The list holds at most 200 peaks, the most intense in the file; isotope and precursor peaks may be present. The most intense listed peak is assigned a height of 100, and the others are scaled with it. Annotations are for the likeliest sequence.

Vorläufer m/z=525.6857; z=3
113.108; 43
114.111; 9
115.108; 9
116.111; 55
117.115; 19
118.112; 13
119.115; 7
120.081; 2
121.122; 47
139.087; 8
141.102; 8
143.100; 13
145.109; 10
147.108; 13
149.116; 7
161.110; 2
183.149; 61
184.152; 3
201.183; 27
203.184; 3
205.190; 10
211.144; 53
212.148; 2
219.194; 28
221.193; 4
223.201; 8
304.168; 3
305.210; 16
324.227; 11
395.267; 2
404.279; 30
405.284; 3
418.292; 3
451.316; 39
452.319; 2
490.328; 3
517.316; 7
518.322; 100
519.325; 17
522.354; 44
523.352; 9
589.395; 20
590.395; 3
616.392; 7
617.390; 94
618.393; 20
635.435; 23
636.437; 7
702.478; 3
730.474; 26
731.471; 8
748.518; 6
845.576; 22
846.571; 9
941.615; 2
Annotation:
- y1, 451.316
- y2, 522.354
- y3, 635.435
- y4, 748.518
- y5, 845.576
- b1, 404.279
- b2, 518.322
- b3, 617.390
- b4, 730.474
- a2, 490.328
- a3, 589.395
- a4, 702.478
- int IP-CO, 183.149
- int IP, 211.144
- int IPL, 324.227
- intact tag, 305.210
- reporter, 113.108
- reporter, 114.111
- reporter, 115.108
- reporter, 116.111
- reporter, 117.115
- reporter, 118.112
- reporter, 119.115
- reporter, 121.122
- int IP-CO iso1, 184.152
- int IP iso1, 212.148
- b1 iso1, 405.284
- y1 iso1, 452.319
- b2 iso1, 519.325
- y2 iso1, 523.352
- a3 iso1, 590.395
- b3 iso1, 618.393
- y3 iso1, 636.437
- b4 iso1, 731.471
ID: (+304.21)-VNVIPLIAK(+304.21)
Conf.: 0.99
Alternatives: none in contention
Elemental formula: C60[13C]14H131N17[15N]2O17 | Calculated mass: 1574.0381 Da | Mass error: -1.8 ppm | Share of listed intensity explained: 82% | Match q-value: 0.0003 | Observed mass: 1574.035 Da | Residues whose order the peaks leave open: none

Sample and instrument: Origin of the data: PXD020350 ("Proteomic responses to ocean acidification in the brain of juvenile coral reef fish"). Sample from Acanthochromis polyacanthus. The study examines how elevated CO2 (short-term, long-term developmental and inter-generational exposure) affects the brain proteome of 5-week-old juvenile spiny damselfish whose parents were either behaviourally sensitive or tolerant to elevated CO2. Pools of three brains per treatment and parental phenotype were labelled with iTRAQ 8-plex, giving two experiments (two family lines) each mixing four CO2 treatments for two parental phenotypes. Sample conditions: material: whole brain; time: juvenile, 5 weeks old; extract: protein, tryptic peptides, SCX fractionated; mixed channels: control and elevated CO2 (short-term, long-term, inter-generational) for sensitive and tolerant parental phenotypes. Digestion protease: trypsin. The mass spectrometer was Q Exactive HF.